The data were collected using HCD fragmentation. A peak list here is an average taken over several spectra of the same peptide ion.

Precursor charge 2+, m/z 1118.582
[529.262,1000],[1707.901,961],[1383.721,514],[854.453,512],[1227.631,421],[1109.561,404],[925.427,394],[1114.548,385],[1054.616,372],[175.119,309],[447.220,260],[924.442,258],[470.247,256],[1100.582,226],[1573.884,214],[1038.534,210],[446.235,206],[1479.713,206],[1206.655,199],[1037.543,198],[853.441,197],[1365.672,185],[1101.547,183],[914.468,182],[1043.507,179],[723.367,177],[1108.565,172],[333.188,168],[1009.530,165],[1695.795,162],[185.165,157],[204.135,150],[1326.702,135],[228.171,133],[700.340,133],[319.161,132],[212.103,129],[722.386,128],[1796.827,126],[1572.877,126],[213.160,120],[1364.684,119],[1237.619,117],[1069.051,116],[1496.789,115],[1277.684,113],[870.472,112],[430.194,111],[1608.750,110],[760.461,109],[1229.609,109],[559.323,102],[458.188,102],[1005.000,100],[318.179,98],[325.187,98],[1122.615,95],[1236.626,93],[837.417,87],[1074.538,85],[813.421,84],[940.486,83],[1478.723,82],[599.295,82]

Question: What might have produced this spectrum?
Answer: VKEGDPNLGVIAETLTEHGTR - 99%

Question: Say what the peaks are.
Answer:
175.119	y1 +R
333.188	y3 +GT
470.247	y4 +H
599.295	y5 +E
700.340	y6 +T
813.421	y7 +L
914.468	y8 +T
1043.507	y9 +E
1114.548	y10 +A
1227.631	y11 +I
1326.702	y12 +V
1383.721	y13 +G
1707.901	y16 +PNL
854.453	y16^2
940.486	y18^2 +GD
1005.000	y19^2 +E
1069.051	y20^2 +K
228.171	b2 +VK
529.262	b5 +EGD
853.441	b8 +PNL
1009.530	b10 +GV
1122.615	b11 +I
185.165	int. VI-CO
212.103	int. PN
213.160	int. VI
325.187	int. PNL
430.194	int. KEGD

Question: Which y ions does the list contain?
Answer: y1, y3, y4, y5, y6, y7, y8, y9, y10, y11, y12, y13, y16, y18, y19 and y20.

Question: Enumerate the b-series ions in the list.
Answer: b2, b5, b8, b10 and b11.

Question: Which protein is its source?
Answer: Glutathione synthetase (gshB, P04425), residues 173 to 193.

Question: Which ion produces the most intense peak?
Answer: m/z 529.262 is due to b5, that is, the first 5 residues (VKEGD), charge 1+.